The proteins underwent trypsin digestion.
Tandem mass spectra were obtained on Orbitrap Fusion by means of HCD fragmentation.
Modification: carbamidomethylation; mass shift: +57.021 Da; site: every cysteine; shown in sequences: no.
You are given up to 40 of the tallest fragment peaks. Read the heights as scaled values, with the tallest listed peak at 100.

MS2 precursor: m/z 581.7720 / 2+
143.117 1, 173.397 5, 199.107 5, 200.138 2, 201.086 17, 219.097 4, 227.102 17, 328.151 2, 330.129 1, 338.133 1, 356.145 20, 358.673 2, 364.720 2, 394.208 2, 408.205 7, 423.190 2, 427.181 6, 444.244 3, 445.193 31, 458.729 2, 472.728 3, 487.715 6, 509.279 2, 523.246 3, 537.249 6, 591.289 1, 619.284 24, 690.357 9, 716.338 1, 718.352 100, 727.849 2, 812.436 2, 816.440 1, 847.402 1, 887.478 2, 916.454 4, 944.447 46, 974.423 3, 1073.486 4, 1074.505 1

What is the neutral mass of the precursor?
Using (m/z − 1.00728) × 2, the mass is 1161.529 Da.

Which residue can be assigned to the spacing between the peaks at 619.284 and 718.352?
A gap of 99.068 fits valine (V), residue mass 99.068.

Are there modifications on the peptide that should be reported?
None to report.

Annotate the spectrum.
y2 at 219.097; y4 at 445.193; b5 at 619.284; b6 at 718.352; b7^2 at 408.205; b8 at 944.447; b8^2 at 472.728; b9 at 1073.486; b9^2 at 537.249; y2-H2O at 201.086; y3-H2O at 330.129; y4-H2O at 427.181; a5 at 591.289; a6 at 690.357; a8 at 916.454; int(PE-CO) at 199.107; int(PE) at 227.102; int(PEE-H2O) at 338.133; int(PEE) at 356.145

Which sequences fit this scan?
AFRDEVPEEA
Probability: 0.90
Next best: ARFDEVPEEA, 0.10

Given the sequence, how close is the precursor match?
The error is -0.7 ppm, given a calculated m/z of 581.7724.

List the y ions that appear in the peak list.
y2 and y4.

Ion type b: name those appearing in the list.
b5, b6, b7, b8 and b9.

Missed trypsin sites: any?
1 missed: after R3.